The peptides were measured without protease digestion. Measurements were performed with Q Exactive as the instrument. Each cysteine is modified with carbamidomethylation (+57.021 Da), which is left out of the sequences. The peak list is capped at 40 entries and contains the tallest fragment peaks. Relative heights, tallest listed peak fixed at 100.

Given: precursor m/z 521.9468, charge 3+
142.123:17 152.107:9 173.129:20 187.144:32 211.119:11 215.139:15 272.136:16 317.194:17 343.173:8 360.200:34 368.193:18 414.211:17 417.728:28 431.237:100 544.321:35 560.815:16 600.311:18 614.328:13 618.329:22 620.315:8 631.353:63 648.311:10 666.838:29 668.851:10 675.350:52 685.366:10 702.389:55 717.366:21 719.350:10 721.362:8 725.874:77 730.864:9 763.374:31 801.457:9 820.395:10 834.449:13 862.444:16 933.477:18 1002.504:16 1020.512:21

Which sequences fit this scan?
LTNDRYVASLAARN
Certainty: 0.99
Alternatives: none

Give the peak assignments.
mz,ion
431.237,y4
725.874,y13++
631.353,y6
702.389,y7
675.350,y12++
544.321,y5
360.200,y3
187.144,a2
763.374,b6
666.838,y12-NH3++
618.329,y11++
717.366,y13-NH3++
1020.512,b9
600.311,b5
933.477,b8
414.211,y4-NH3
560.815,y10++
1002.504,b9-H2O
272.136,y2-NH3
862.444,b7
215.139,b2
834.449,a7
614.328,y6-NH3
685.366,y7-NH3
801.457,y8
343.173,y3-NH3

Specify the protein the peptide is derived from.
Interleukin-6 receptor subunit beta (Il6st, Q00560, Mus musculus), residues 389 to 402.

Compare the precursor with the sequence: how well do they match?
Since the calculated m/z is 521.9461, the error works out to +1.3 ppm.